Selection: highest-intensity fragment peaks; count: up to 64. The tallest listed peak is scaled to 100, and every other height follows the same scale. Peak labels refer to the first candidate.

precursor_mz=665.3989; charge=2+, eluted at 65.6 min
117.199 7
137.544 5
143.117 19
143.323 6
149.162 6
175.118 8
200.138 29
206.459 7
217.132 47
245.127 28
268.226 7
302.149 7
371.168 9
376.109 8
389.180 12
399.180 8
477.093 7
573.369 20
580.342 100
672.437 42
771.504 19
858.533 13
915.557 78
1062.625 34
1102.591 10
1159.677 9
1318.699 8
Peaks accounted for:
y1 +R	175.118
y5	573.369
y6 +V	672.437
y7 +V	771.504
y8 +S	858.533
y9 +G	915.557
y10 +F	1062.625
y11 +P	1159.677
y11^2	580.342
a2	143.117
PF-28 internal	217.132
PF internal	245.127
PFG internal	302.149
PFGS internal	389.180
Peptide call: GIPFGSVVSLVVR - very strong
Monoisotopic mass: 1328.7816 Da; Precursor mass error: +1.2 ppm; Explained intensity: 79%; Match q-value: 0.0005; Source protein: Sulfate-binding protein (MSMEG_4533, A0R0W7); Residues: 132-144; Species: Mycolicibacterium smegmatis; Order not fixed by the main ion series: G1-I2, S9-V12

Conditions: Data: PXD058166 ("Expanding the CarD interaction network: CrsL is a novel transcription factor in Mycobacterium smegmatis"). organism=Mycolicibacterium smegmatis. Sample conditions: material: cells; genotype: CarD-FLAG; treatment: anhydrotetracycline induction; dose: 1 ng/mL anhydrotetracycline; time: stationary phase (24 h); medium: Middlebrook 7H9 with 0.2% glycerol and 0.05% Tween 80; extract: anti-FLAG immunoprecipitation eluate. Enzyme: trypsin. MS2 spectra: HCD, acquired on Orbitrap Fusion Lumos.